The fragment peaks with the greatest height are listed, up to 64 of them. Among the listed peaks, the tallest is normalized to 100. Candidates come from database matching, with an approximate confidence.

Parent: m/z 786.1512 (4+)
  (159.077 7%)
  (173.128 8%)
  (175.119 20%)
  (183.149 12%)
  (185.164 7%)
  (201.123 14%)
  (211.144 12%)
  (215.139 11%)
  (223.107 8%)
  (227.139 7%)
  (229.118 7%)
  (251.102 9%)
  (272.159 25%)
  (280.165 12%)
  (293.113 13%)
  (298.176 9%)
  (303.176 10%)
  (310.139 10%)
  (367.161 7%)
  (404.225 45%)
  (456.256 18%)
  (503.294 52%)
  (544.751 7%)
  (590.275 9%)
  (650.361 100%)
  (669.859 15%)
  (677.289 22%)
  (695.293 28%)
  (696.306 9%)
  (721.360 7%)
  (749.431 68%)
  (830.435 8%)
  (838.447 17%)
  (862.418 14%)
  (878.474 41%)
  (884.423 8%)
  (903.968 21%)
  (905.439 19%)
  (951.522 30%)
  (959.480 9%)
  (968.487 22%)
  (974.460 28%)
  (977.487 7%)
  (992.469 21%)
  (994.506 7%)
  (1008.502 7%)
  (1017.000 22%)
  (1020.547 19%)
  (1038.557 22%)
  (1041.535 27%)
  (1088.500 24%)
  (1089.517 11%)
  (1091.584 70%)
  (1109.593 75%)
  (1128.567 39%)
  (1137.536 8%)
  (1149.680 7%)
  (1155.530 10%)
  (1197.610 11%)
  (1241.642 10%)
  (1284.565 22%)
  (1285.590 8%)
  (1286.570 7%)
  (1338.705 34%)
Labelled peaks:
m/z 175.12: y1
m/z 303.18: y2
m/z 404.23: y3
m/z 503.29: y4
m/z 650.36: y5
m/z 749.43: y6
m/z 878.47: y7
m/z 1041.54: y8
m/z 1128.57: y9
m/z 1241.64: y10
m/z 1338.71: y11
m/z 669.86: y11^2
m/z 1017.00: y19^2
m/z 159.08: b2
m/z 272.16: b3
m/z 951.52: b10
m/z 1038.56: b11
m/z 1109.59: b12
m/z 1020.55: b11-18
m/z 1091.58: b12-18
m/z 173.13: internal VT-28
m/z 183.15: internal PL-28
m/z 201.12: internal VT
m/z 211.14: internal PL
m/z 215.14: internal TL
m/z 223.11: internal SY-28
m/z 229.12: internal EV
m/z 251.10: internal SY
m/z 280.17: internal SPL-18
m/z 293.11: internal YE
m/z 298.18: internal SPL
m/z 310.14: internal PPD
m/z 367.16: internal PPDG
Sequences that fit:
#1 SAIVTLTHGASAPPDGPSGSPLSYEVFVTQR | very strong, 99%
Error: -0.7 ppm
Explained intensity: 68%
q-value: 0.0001

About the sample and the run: Sampled organism(s): Nicotiana benthamiana. Recorded for this sample: material: leaf; treatment: biotin labelling; extract: streptavidin enrichment of biotinylated proteins. For digestion, trypsin was used. Precursors were fragmented using HCD; instrument: Q Exactive.